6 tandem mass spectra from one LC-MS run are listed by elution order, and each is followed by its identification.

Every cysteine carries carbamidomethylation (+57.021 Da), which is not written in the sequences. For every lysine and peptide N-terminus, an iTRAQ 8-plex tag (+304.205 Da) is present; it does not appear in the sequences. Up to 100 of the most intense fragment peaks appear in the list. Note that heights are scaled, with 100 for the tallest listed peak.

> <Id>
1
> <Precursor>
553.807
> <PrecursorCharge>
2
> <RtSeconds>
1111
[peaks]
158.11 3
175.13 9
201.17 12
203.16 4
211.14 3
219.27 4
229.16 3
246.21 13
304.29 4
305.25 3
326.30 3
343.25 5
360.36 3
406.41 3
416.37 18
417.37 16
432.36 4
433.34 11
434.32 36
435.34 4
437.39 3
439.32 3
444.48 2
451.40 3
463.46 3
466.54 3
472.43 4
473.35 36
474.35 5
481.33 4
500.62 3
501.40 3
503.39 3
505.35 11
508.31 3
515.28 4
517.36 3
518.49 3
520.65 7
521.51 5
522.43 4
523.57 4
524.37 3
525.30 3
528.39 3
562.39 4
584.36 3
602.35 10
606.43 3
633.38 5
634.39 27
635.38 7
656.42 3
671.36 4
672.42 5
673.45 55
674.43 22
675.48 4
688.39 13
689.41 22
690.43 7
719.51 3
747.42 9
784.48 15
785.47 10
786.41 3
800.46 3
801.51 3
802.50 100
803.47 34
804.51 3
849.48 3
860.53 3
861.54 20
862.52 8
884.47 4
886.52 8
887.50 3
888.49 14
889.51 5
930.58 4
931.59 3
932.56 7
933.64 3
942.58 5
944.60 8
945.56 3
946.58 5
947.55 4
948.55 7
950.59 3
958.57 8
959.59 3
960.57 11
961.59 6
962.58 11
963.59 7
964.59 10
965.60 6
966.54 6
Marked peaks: 158.11 = y1-17, 175.13 = y1, 229.16 = y2-17, 246.21 = y2, 343.25 = y3-17, 406.41 = a1, 434.32 = b1, 435.34 = b1 iso1, 473.35 = y4, 474.35 = y4 iso1, 505.35 = b2, 584.36 = y5-18, 602.35 = y5, 606.43 = a3, 634.39 = b3, 635.38 = b3 iso1, 656.42 = y6-17, 673.45 = y6, 674.43 = y6 iso1, 747.42 = b4, 861.54 = b5, 862.52 = b5 iso1, 932.56 = b6, 933.64 = b6 iso1
Candidate: EAELNAR (confidence 0.99)
Share of listed intensity explained: 36%
Measured neutral mass: 1105.599 Da
Stretches of unproven order: none

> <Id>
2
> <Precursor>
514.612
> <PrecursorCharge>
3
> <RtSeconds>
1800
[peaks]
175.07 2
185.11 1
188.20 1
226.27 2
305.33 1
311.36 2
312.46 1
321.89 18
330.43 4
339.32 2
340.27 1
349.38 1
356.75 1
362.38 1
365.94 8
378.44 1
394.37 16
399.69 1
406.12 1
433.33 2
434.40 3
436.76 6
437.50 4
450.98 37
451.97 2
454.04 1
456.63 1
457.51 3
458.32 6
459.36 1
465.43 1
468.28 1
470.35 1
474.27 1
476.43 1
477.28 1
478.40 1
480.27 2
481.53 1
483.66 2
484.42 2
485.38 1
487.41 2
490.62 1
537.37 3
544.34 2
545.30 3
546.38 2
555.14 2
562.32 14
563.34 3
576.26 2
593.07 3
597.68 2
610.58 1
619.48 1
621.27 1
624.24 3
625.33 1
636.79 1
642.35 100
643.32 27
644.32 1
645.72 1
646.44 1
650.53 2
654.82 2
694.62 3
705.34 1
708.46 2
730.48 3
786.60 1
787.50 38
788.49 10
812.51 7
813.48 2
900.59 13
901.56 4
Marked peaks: 321.89 = y6^2, 394.37 = b5^2, 433.33 = y9-18^2, 434.40 = b1, 450.98 = b6^2, 458.32 = y4, 459.36 = y4 iso1, 545.30 = y5, 562.32 = b2, 563.34 = b2 iso1, 642.35 = y6, 643.32 = y6 iso1, 730.48 = b4, 787.50 = b5, 788.49 = b5 iso1, 812.51 = y8, 813.48 = y8 iso1, 900.59 = b6, 901.56 = b6 iso1
Candidate: EQPAGLPSPGER (confidence 0.99)
Share of listed intensity explained: 74%
Measured neutral mass: 1540.814 Da
Stretches of unproven order: P3-A4, P9-R12

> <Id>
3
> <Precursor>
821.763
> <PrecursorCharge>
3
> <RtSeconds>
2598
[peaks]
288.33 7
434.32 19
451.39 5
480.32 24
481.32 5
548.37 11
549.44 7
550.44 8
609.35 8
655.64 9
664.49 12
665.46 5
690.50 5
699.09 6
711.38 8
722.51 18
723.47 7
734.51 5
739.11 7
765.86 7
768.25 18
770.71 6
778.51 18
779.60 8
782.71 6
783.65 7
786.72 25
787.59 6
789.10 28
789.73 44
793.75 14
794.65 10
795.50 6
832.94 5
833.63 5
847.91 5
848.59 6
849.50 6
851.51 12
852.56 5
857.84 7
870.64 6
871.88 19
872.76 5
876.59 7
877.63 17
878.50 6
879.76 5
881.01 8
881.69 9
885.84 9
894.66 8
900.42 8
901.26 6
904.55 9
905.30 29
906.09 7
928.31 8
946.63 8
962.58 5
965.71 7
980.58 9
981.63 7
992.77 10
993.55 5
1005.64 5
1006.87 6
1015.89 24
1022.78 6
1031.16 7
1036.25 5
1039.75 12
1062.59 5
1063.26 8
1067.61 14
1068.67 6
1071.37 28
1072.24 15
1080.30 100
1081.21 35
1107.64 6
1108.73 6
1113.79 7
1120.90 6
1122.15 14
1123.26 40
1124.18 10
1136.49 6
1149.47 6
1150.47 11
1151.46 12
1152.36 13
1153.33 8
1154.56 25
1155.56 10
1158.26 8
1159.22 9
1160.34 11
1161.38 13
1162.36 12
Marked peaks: 434.32 = b1, 480.32 = y4, 481.32 = y4 iso1, 609.35 = y5, 655.64 = b6^2, 664.49 = b3, 665.46 = b3 iso1, 722.51 = y6, 723.47 = y6 iso1, 778.51 = b4, 779.60 = b4 iso1, 851.51 = y7, 852.56 = y7 iso1, 871.88 = b10^2, 877.63 = b5, 878.50 = b5 iso1, 928.31 = b11^2, 962.58 = y8-18, 980.58 = y8, 992.77 = b12^2, 1015.89 = y15^2, 1036.25 = b13^2, 1067.61 = y9, 1068.67 = y9 iso1, 1154.56 = y10, 1155.56 = y10 iso1
Candidate: ETENVKSSEEIESAFR (confidence 0.99)
Share of listed intensity explained: 27%
Measured neutral mass: 2462.267 Da
Stretches of unproven order: T2-E3, A14-R16

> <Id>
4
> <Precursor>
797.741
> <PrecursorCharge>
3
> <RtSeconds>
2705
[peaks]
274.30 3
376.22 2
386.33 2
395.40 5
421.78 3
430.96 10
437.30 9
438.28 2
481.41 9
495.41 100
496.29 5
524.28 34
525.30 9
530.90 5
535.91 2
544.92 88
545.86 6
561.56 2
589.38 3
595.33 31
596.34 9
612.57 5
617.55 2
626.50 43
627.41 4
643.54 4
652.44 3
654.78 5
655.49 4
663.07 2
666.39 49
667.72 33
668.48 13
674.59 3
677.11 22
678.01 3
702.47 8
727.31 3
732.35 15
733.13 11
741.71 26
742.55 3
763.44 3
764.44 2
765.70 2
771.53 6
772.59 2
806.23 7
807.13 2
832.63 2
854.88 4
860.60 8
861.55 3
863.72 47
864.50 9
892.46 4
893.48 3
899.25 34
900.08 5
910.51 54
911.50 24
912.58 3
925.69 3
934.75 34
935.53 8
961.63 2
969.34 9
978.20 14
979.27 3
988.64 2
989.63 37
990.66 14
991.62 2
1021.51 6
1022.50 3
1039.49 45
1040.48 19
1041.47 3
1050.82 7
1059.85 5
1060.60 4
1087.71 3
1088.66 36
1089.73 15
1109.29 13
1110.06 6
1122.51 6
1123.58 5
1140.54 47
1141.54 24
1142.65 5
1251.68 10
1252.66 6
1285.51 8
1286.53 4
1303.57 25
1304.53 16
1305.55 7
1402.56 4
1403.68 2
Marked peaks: 274.30 = y2, 430.96 = b6^2, 437.30 = y3, 438.28 = y3 iso1, 495.41 = b7^2, 524.28 = y4, 525.30 = y4 iso1, 544.92 = b8^2, 589.38 = b3, 595.33 = y5, 596.34 = y5 iso1, 626.50 = b9^2, 652.44 = y11^2, 666.39 = y6, 677.11 = b10^2, 702.47 = b4, 732.35 = b11-18^2, 741.71 = b11^2, 763.44 = y7-18, 764.44 = y7-18 iso1, 771.53 = b5-18, 772.59 = b5-18 iso1, 860.60 = b6, 861.55 = b6 iso1, 863.72 = b13^2, 892.46 = y8-18, 893.48 = y8-18 iso1, 899.25 = b14^2, 910.51 = y8, 911.50 = y8 iso1, 934.75 = b15^2, 969.34 = b16-18^2 or b16-17^2, 978.20 = b16^2, 989.63 = b7, 990.66 = b7 iso1, 1021.51 = y9-18, 1039.49 = y9, 1040.48 = y9 iso1, 1088.66 = b8, 1089.73 = b8 iso1, 1109.29 = b18^2, 1122.51 = y10-18, 1140.54 = y10, 1141.54 = y10 iso1, 1251.68 = b9, 1252.66 = b9 iso1, 1303.57 = y11, 1304.53 = y11 iso1
Candidate: RGAISAEVYTEEDAASYVR (confidence 0.99)
Share of listed intensity explained: 80%
From protein: cAMP-dependent protein kinase type I-alpha regulatory subunit (Prkar1a, P09456)
Position in protein: 97-115
Measured neutral mass: 2390.201 Da
Stretches of unproven order: R1-A3, S5-A6, E12-D13

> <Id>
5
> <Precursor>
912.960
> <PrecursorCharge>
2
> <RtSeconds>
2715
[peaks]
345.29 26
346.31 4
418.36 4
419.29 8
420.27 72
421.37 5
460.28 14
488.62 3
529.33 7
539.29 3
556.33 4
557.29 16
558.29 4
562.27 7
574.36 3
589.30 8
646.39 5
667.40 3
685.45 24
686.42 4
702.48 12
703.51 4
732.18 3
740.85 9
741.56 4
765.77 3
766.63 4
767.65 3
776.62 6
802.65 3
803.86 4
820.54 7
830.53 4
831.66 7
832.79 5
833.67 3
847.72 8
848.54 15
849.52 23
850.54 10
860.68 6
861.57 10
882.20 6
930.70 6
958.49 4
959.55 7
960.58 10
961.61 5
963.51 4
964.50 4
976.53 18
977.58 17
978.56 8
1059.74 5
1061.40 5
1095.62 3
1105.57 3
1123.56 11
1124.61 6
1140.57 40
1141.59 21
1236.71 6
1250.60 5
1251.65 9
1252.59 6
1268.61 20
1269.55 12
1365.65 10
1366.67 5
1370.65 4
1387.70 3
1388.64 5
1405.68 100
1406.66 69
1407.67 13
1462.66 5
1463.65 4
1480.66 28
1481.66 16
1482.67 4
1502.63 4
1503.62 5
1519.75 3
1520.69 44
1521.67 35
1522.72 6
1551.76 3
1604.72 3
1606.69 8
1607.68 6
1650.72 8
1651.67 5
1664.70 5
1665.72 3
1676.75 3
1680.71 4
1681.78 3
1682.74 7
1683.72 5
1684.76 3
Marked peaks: 345.29 = y3, 420.27 = b1, 421.37 = b1 iso1, 460.28 = y4, 529.33 = a2, 539.29 = b2-18, 557.29 = b2, 558.29 = b2 iso1, 589.30 = y5, 667.40 = b3-18, 685.45 = b3, 686.42 = b3 iso1, 702.48 = y6, 740.85 = b9^2, 820.54 = a4, 830.53 = b4-18, 848.54 = b4, 849.52 = y7, 850.54 = y7 iso1, 958.49 = b5-18, 960.58 = y8-17, 961.61 = y8-17 iso1, 976.53 = b5, 977.58 = y8, 978.56 = y8 iso1, 1095.62 = a6, 1105.57 = b6-18, 1123.56 = b6, 1124.61 = b6 iso1, 1140.57 = y9, 1141.59 = y9 iso1, 1236.71 = b7, 1250.60 = y10-18, 1251.65 = y10-17, 1252.59 = y10-17 iso1, 1268.61 = y10, 1269.55 = y10 iso1, 1365.65 = b8, 1366.67 = b8 iso1, 1387.70 = y11-18, 1388.64 = y11-17, 1405.68 = y11, 1406.66 = y11 iso1, 1462.66 = b9-18, 1480.66 = b9, 1481.66 = b9 iso1, 1551.76 = b10
Candidate: DHQYQFLEDAVR (confidence 0.99)
Share of listed intensity explained: 68%
Measured neutral mass: 1823.905 Da
Stretches of unproven order: V11-R12

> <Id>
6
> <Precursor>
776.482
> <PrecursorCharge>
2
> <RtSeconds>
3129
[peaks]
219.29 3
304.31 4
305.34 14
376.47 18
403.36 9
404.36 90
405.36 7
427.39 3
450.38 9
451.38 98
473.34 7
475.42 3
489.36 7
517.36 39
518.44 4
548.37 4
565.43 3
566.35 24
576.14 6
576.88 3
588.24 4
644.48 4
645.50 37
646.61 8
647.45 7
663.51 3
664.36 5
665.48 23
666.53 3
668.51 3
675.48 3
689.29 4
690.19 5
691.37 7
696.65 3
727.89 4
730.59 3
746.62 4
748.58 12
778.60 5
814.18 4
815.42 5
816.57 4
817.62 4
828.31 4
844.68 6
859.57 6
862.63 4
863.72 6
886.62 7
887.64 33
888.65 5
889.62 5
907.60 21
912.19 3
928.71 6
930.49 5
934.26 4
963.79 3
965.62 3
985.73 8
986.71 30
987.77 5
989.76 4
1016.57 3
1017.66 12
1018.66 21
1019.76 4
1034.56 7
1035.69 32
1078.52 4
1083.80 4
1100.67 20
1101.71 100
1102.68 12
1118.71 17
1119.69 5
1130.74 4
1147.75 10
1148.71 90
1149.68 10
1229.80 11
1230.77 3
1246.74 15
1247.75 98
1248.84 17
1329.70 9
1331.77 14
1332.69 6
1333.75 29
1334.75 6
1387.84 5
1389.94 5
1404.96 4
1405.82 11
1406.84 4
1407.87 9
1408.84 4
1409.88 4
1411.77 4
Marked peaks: 376.47 = a1, 404.36 = b1, 405.36 = b1 iso1, 451.38 = y1, 489.36 = a2, 517.36 = b2, 548.37 = y2-18, 566.35 = y2, 645.50 = b3, 646.61 = b3 iso1, 665.48 = y3, 666.53 = y3 iso1, 778.60 = y4, 859.57 = a5, 887.64 = b5, 888.65 = b5 iso1, 907.60 = y5, 986.71 = b6, 987.77 = b6 iso1, 1017.66 = y6-18, 1018.66 = y6-17, 1019.76 = y6-17 iso1, 1035.69 = y6, 1101.71 = b7, 1102.68 = b7 iso1, 1130.74 = y7-18, 1148.71 = y7, 1149.68 = y7 iso1
Candidate: VIQEIVDK (confidence 0.99)
Share of listed intensity explained: 57%
Measured neutral mass: 1550.949 Da
Stretches of unproven order: none

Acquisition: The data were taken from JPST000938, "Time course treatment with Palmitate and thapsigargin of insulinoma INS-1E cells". The specimen is from Rattus rattus. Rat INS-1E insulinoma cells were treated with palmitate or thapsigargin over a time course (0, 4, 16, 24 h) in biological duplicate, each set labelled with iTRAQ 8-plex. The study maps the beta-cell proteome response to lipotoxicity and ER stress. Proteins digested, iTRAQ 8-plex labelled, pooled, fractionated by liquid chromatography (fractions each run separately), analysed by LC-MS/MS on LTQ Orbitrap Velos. The digest was prepared with trypsin. Setup: LTQ Orbitrap Velos, CID. Fragments were measured at unit resolution, so match them within 0.5 m/z.